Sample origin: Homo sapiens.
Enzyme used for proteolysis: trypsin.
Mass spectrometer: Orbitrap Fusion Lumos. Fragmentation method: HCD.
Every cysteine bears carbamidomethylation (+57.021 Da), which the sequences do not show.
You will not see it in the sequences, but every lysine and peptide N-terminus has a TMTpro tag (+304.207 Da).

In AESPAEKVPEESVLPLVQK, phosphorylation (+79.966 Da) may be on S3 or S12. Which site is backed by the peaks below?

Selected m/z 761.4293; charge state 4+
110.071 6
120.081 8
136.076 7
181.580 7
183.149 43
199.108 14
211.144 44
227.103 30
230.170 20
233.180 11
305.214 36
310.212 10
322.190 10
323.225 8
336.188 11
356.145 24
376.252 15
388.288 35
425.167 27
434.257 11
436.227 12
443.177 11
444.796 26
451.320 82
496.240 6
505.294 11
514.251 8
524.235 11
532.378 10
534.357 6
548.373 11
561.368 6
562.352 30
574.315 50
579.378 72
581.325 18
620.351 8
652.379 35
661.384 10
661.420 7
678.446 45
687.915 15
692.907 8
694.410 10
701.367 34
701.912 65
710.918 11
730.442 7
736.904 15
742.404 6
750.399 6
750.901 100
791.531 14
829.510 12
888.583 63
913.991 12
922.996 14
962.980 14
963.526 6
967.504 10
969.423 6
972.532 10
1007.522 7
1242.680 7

The signal assigned to b7++ at 701.367, b8++ at 750.901 and b6+ at 969.423 is compatible with S3 and not with S12. The peptide is AES(ph)PAEKVPEESVLPLVQK, with the modification on S3.

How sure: 99%
Fragment assignments: 183.149 [internal LP-CO], 199.108 [internal PE-CO], 211.144 [internal LP], 227.103 [internal PE], 305.214 [tag ion], 310.212 [internal VLP], 356.145 [internal PEE], 376.252 [b1+], 443.177 [internal PEES], 444.796 [y5++], 451.320 [y1+], 505.294 [b2+], 532.378 [internal KV], 561.368 [y2-H2O+], 562.352 [y2-NH3+], 574.315 [b3-H3PO4+], 579.378 [y2+], 652.379 [b7-H3PO4++], 661.420 [y3-NH3+], 678.446 [y3+], 701.367 [b7++], 701.912 [b8-H3PO4++], 730.442 [internal PAEK], 742.404 [b5-H3PO4+], 750.901 [b8++], 791.531 [y4+], 829.510 [internal PAEKV], 888.583 [y5+], 922.996 [b12-H3PO4++], 962.980 [b12-H2O++], 969.423 [b6+], 972.532 [b13-H3PO4++]